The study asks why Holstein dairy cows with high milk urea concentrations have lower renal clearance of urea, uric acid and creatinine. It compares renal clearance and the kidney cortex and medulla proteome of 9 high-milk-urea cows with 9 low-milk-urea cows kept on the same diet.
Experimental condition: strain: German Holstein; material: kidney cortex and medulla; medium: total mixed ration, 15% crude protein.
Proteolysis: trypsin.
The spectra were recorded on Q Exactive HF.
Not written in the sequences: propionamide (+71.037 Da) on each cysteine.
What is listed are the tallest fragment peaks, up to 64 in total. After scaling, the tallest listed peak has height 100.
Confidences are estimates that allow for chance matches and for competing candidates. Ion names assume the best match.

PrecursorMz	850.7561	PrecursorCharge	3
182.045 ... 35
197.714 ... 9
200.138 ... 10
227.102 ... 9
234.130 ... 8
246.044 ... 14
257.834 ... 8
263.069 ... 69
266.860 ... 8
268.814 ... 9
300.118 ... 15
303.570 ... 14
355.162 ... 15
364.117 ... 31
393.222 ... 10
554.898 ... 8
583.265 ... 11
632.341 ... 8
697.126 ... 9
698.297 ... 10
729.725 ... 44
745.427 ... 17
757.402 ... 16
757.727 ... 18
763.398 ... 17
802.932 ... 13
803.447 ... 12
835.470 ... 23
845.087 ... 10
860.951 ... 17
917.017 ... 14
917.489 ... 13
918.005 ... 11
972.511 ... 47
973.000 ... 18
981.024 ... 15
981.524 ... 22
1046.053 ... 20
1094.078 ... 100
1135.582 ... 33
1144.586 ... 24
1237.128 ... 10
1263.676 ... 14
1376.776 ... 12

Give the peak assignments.
int PE 227.102
b2 263.069
b3-64 300.118
int PEQ 355.162
b3 364.117
y3 393.222
y10(2+) 632.341
int PEQLDD 698.297
y12(2+) 745.427
y19(3+) 763.398
y13(2+) 802.932
y7 835.470
p-17(3+) 845.087
y15(2+) 917.017
y8 972.511
y16(2+) 981.024
y16(2+) isotope 981.524
y18(2+) 1094.078
y9 1135.582
y19(2+) 1144.586
y10 1263.676
y11 1376.776

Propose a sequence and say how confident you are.
DM(+15.99)TPEQLDDILKYHTEIVFAR
Probability correct: 0.99